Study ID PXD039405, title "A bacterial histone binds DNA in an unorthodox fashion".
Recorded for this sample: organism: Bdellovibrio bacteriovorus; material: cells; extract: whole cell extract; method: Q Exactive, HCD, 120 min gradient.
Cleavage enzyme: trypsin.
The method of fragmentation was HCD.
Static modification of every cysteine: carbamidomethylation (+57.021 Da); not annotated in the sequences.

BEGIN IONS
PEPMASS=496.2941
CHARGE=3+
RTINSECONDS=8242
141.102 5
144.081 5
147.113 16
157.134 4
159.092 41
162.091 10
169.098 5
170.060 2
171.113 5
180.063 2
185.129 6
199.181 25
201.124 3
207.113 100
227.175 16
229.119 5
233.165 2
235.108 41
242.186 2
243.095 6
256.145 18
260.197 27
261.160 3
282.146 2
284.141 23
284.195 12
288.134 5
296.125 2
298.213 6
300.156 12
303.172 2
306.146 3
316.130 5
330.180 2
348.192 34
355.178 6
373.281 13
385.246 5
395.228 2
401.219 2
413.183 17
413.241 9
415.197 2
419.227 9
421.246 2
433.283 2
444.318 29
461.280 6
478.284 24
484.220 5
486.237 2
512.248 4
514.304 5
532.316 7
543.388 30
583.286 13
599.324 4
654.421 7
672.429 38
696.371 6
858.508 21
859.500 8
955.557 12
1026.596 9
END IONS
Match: SFLIAPWEVAILK
Estimated confidence: very high, 99%
Formula: C74H115N15O17 | Mass error: +0.6 ppm | Backbone bonds with an ion: 11 of 12 | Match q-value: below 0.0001 | Protein match: Ribosome-recycling factor (frr, P61302) | Species: Bdellovibrio bacteriovorus | Order not fixed by the main ion series: S1-F2
What each peak is: 207.113 a2 | 235.108 b2 | 159.092 immonium W | 672.429 y6 | 348.192 b3 | 543.388 y5 | 444.318 y4 | 260.197 y2 | 199.181 internal LI-CO | 478.284 y8²⁺ | 284.141 internal PW | 858.508 y7 | 256.145 internal PW-CO | 413.183 internal PWE | 147.113 y1 | 227.175 internal LI | 583.286 internal PWEVA | 373.281 y3 | 300.156 internal EVA | 284.195 internal VAI | 955.557 y8 | 1026.596 y9 | 413.241 internal EVAI | 532.316 b5 | 654.421 y6-H2O | 185.129 internal IA | 461.280 b4 | 355.178 internal APW | 696.371 internal PWEVAI | 298.213 internal LIA | 514.304 b5-H2O | 316.130 internal WE | 288.134 internal WE-CO | 171.113 internal VA | 229.119 internal EV | 141.102 internal AP-CO | 484.220 internal APWE | 169.098 internal AP | 157.134 internal IA-CO | 512.248 internal PWEV | 261.160 internal FL | 201.124 internal EV-CO | 233.165 internal FL-CO | 415.197 internal WEV | 330.180 b3-H2O | 282.146 internal EVA-H2O | 486.237 internal WEVA | 242.186 y2-H2O | 433.283 a4 | 421.246 y7-NH3²⁺